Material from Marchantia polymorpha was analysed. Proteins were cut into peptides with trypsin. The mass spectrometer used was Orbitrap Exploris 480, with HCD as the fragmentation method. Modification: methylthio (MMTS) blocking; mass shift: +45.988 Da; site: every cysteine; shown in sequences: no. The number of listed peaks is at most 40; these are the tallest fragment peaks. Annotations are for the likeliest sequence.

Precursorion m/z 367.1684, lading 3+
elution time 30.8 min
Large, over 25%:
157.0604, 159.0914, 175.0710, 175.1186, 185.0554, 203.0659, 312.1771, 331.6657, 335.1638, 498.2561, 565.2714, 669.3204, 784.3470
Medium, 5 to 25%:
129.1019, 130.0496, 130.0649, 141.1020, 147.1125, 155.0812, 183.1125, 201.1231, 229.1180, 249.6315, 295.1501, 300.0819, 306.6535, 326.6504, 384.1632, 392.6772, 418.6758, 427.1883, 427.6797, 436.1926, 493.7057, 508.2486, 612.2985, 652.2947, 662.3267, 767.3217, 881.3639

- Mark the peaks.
  175.1186 y(1) +R
312.1771 y(2) +H
498.2561 y(3) +W
249.6315 y(3)(2+)
612.2985 y(4) +N
306.6535 y(4)(2+)
669.3204 y(5) +G
335.1638 y(5)(2+)
784.3470 y(6) +D
392.6772 y(6)(2+)
436.1926 y(7)(2+) +S
493.7057 y(8)(2+) +D
229.1180 b(2) +ID
295.1501 y(2)-17
652.2947 y(5)-17
326.6504 y(5)-17(2+)
767.3217 y(6)-17
384.1632 y(6)-17(2+)
427.1883 y(7)-18(2+)
427.6797 y(7)-17(2+)
201.1231 a(2)
175.0710 int DS-28
185.0554 int DS-18
203.0659 int DS
159.0914 imm(W)

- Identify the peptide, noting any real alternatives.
  IDSDGNWHR
Estimated confidence: 99%

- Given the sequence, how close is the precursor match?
  Referenced to the computed m/z of 367.1687, the error is -0.8 ppm.